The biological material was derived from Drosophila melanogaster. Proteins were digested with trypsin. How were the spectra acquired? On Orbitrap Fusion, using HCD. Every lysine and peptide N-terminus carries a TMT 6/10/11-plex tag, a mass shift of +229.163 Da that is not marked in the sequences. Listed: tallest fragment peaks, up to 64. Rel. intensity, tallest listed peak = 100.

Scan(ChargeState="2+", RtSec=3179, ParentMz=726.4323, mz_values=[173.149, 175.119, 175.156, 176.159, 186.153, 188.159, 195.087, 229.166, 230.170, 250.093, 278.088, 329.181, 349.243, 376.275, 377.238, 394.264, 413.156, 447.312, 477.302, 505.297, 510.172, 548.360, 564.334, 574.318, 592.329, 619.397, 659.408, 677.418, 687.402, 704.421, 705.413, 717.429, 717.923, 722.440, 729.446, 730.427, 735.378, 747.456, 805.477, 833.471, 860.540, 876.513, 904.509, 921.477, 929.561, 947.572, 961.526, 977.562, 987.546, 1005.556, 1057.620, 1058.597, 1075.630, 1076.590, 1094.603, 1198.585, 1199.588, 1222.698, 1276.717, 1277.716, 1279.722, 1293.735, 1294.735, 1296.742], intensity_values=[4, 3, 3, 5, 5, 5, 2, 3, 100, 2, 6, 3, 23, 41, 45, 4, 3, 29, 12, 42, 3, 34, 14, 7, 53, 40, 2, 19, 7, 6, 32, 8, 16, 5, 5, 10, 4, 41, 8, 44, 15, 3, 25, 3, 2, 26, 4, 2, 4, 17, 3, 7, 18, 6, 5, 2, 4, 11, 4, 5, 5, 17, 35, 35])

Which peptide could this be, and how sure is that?
  FQSIQATAK (0.99)

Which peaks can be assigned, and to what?
230.170 is tag ion; 329.181 is internal QSI; 349.243 is a1; 376.275 is y1; 377.238 is b1; 447.312 is y2; 477.302 is a2; 505.297 is b2; 548.360 is y3; 564.334 is a3; 574.318 is b3-H2O; 592.329 is b3; 619.397 is y4; 677.418 is a4; 687.402 is b4-H2O; 705.413 is b4; 717.429 is parent-H2O(2+); 717.923 is parent-NH3(2+); 729.446 is y5-H2O; 730.427 is y5-NH3; 747.456 is y5; 805.477 is a5; 833.471 is b5; 860.540 is y6; 876.513 is a6; 904.509 is b6; 929.561 is y7-H2O; 947.572 is y7; 977.562 is a7; 987.546 is b7-H2O; 1005.556 is b7; 1057.620 is y8-H2O; 1075.630 is y8; 1076.590 is b8

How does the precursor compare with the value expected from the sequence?
Compared with the calculated m/z (726.4348), the error amounts to -3.4 ppm.

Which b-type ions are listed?
b1, b2, b3, b4, b5, b6, b7 and b8.

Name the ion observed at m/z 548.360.
Assignment for m/z 548.360: y3, i.e. the last 3 residues (TAK), charge 1+.

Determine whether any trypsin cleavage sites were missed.
Zero.